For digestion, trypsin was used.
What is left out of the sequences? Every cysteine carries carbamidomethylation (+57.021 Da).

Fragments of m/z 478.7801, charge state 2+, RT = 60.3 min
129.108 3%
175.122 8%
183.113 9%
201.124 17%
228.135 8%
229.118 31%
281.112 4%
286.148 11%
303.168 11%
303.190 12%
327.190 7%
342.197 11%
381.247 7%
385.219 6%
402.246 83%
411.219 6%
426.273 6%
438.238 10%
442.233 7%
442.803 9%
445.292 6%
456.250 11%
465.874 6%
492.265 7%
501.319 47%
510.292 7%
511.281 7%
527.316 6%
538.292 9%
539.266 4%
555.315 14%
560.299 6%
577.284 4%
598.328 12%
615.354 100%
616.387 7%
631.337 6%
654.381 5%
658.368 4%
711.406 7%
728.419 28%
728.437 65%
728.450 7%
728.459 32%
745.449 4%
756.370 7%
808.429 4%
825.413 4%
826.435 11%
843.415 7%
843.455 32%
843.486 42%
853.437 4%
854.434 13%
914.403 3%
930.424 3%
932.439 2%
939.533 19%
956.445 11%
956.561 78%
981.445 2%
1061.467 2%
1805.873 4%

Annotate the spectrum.
175.122 (y(1)) | 201.124 (a(2)) | 228.135 (internal LN) | 229.118 (b(2)) | 286.148 (y(2)-NH3) | 342.197 (b(3)) | 385.219 (y(3)-NH3) | 402.246 (y(3)) | 426.273 (internal LNVV) | 438.238 (b(4)-H2O) | 442.233 (internal DLNV) | 456.250 (b(4)) | 501.319 (y(4)) | 527.316 (a(5)) | 538.292 (b(5)-NH3) | 555.315 (b(5)) | 598.328 (y(5)-NH3) | 615.354 (y(5)) | 654.381 (b(6)) | 711.406 (y(6)-NH3) | 728.437 (y(6)) | 826.435 (y(7)-NH3) | 843.455 (y(7))

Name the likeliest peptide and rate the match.
LDLNVVQR, probability 0.99

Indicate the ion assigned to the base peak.
The identity of the m/z 615.354 peak is y(5): the last 5 residues (NVVQR), charge 1+.

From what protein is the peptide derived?
DH domain-containing protein (D915_006181, A0A4E0RR91), residues 440 to 447.